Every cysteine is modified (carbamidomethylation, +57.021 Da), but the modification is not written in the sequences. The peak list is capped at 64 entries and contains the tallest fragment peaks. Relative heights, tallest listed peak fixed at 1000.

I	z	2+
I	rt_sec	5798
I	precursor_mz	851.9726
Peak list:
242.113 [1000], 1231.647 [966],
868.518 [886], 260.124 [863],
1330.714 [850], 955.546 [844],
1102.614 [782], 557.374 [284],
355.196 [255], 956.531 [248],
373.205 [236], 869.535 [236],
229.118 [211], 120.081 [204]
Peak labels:
557.374: y5
868.518: y8
955.546: y9
1102.614: y10
1231.647: y11
1330.714: y12
260.124: b3
373.205: b4
242.113: b3-H2O
355.196: b4-H2O
120.081: F immonium
Hits:
1. TGTIVEFSPVDVVALR 90%
Modified residues: none | Elemental formula: C77H127N19O24 | Theoretical neutral mass: 1701.9301 Da | Precursor mass error: +0.3 ppm | Share of listed intensity explained: 91% | Backbone bonds with an ion: 7 of 15 | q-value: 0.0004 | Measured neutral mass: 1701.931 Da | Residues the ladder does not order: T1-T3, P9-D11, V12-R16

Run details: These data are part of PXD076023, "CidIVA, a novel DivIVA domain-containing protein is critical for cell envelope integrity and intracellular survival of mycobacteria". FLAG immunoprecipitation from cell lysates; reduction with TCEP, alkylation with iodoacetamide, trypsin digestion 16 h at 37 °C, C18 cleanup; LC-MS/MS on Orbitrap, Proteome Discoverer results. Sample details: organism: Mycobacterium smegmatis; material: cell lysate immunoprecipitate; treatment: anti-FLAG pull-down; time: 12 h growth. Enzyme used for proteolysis: trypsin. Instrument used: orbitrap. Fragmentation used: HCD.